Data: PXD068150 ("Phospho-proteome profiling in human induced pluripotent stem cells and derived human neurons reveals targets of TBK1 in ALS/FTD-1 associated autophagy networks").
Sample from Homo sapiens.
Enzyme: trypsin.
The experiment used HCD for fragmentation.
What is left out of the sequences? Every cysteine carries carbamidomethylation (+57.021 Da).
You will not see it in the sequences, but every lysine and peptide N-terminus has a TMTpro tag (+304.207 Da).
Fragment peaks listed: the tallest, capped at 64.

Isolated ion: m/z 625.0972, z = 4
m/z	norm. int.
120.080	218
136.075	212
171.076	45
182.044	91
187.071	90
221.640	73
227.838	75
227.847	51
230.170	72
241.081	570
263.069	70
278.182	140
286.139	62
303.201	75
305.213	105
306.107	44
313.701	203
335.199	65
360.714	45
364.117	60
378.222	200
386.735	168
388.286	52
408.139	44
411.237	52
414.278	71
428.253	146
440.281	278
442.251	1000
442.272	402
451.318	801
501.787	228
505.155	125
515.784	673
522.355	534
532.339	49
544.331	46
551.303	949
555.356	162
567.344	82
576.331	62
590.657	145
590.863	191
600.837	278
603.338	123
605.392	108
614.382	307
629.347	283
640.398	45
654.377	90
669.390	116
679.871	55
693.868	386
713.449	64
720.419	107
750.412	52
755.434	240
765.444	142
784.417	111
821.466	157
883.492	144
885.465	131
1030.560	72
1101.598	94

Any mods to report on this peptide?
The answer is yes: oxidation on M15.

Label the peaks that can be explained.
mz,ion
120.080,imm. F
187.071,internal GE
221.640,b1^2
263.069,internal DM[+15.9949]
278.182,b2^2
286.139,internal VGE
303.201,y3-64^2
305.213,tag ion
313.701,b3^2
335.199,y3^2
364.117,internal TDM[+15.9949]
378.222,b4^2
414.278,a1
442.251,b5^2
442.272,b1
451.318,y1
515.784,b6^2
522.355,y2
551.303,b7^2
555.356,b2
600.837,b8^2
605.392,y3-64
629.347,b9^2
669.390,y3
693.868,b10^2
720.419,y4-64
750.412,b11^2
755.434,b4
784.417,y4
821.466,y5-64
883.492,b5
885.465,y5
1030.560,b6
1101.598,b7

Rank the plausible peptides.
{"HLAEQFAVGEIITDM[+15.9949]AK": "99%"}

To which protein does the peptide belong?
Serine/threonine-protein kinase VRK1 (VRK1, Q99986), residues 18 to 34.

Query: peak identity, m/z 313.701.
The ion observed at m/z 313.701 is b3^2. It represents the first 3 residues (HLA), charge 2+.

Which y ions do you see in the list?
y1, y2, y3, y4 and y5.